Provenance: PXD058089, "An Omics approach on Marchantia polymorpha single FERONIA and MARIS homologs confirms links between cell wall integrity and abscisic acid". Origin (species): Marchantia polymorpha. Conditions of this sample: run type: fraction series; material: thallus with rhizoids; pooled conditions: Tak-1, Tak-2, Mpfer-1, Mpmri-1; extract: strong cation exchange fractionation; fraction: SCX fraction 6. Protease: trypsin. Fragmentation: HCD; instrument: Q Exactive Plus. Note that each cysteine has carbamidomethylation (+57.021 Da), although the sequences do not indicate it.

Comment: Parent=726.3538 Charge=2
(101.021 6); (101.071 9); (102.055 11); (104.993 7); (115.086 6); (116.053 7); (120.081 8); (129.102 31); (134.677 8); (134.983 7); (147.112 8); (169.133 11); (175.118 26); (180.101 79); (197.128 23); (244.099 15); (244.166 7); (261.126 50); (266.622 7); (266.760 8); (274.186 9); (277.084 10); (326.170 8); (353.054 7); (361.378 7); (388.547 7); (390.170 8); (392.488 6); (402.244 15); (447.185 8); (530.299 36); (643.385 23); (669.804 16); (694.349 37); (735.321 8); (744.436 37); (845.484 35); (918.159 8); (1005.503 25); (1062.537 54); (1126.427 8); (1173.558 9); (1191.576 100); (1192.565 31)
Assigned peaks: {"y1": 175.118, "y2": 274.186, "y3": 402.244, "y4": 530.299, "y5": 643.385, "y6": 744.436, "y7": 845.484, "y8": 1005.503, "y9": 1062.537, "y10": 1191.576, "y11++": 669.804, "b2": 261.126, "b3": 390.170, "b4": 447.185, "y10-H2O": 1173.558, "b2-CH4SO": 197.128, "b3-CH4SO": 326.170, "prec-CH4SO++": 694.349, "int M[Oxidation]E": 277.084, "immonium Q": 101.071, "immonium E": 102.055}
Assignment: LM[Oxidation]EGCTTIQQVR, probability 0.99
Modifications: oxidation on M2
Error: +1.5 ppm
Explained intensity: 65%
Bond coverage: 11 of 11
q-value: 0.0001
Order taken from the database: none